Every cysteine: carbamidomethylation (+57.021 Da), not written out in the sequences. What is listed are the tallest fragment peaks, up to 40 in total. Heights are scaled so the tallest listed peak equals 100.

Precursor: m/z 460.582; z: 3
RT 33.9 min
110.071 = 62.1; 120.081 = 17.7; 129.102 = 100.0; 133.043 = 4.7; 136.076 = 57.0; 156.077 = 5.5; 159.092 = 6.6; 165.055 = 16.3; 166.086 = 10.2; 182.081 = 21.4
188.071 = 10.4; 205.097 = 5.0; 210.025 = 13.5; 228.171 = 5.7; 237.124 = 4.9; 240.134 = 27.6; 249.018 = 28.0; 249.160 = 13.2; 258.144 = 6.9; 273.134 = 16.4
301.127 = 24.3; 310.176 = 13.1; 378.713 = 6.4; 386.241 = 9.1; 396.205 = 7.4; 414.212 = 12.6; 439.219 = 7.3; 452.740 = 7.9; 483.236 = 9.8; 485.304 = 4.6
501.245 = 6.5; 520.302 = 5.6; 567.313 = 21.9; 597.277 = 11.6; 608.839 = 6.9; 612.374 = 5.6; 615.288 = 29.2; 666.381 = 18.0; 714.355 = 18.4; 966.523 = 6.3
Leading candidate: HYISNVVKEKY
Est. probability: 99%
Not ruled out: none in contention
Elemental formula: C64H98N16O18
Matched intensity: 60%
Bond coverage: 9 of 10
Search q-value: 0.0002
Protein match: Formin-like protein 2 (FMNL2, Q96PY5)
Observed mass: 1378.724 Da
Peak annotations: imm. H = 110.071, imm. Y = 136.076, b5 = 615.288, int KE-H2O = 240.134, b2 = 301.127, y4 = 567.313, y1 = 182.081, b6 = 714.355, y5 = 666.381, a2 = 273.134, y2 = 310.176, b3 = 414.212, b5-H2O = 597.277, b4-H2O = 483.236, int KEK = 386.241, b3-H2O = 396.205, y3 = 439.219, int KE = 258.144, b4 = 501.245, y8 = 966.523, int VK = 228.171, int VKEK = 485.304

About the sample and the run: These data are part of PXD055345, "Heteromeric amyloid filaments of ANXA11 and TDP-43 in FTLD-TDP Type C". Taxonomy: Homo sapiens. Conditions of this sample: material: prefrontal cortex, sarkosyl-insoluble filament extract; clinical group: FTLD-TDP type C; extract: sarkosyl-insoluble, chymotrypsin digest; fraction: 4. Cleavage enzyme: chymotrypsin. Instrument = Q Exactive Plus; fragmentation = HCD.